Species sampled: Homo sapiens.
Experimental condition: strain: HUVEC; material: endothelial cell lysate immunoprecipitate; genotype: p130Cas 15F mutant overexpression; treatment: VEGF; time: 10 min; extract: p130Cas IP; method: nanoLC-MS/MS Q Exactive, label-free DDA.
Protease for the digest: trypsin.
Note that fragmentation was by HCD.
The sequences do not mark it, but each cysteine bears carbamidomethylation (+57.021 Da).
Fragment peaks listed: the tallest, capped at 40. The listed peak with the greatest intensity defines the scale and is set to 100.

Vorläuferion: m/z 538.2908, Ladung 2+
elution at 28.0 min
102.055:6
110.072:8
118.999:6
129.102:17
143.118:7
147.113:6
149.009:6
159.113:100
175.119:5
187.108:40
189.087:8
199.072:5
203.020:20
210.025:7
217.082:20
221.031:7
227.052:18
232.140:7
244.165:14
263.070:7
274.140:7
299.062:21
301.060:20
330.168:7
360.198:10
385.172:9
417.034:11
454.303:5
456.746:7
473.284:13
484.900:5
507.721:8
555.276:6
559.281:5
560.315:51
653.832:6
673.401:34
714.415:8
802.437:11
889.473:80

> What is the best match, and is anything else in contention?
{"SVSELSLQGR": "near certain"}

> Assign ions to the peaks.
175.119 -> y1+; 232.140 -> y2+; 360.198 -> y3+; 473.284 -> y4+; 560.315 -> y5+; 673.401 -> y6+; 802.437 -> y7+; 889.473 -> y8+; 187.108 -> b2+; 274.140 -> b3+; 385.172 -> b4-H2O+; 159.113 -> a2+; 189.087 -> int. SE-CO; 199.072 -> int. SE-H2O; 217.082 -> int. SE; 330.168 -> int. SEL; 102.055 -> imm(E)

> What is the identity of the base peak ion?
The peak at m/z 159.113 belongs to a2+, i.e. the first 2 residues (SV), charge 1+, minus CO.

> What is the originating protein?
Ras-interacting protein 1 (RASIP1, Q5U651), residues 326 to 335.

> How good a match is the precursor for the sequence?
From the calculated m/z, 538.2907, an error of +0.1 ppm follows.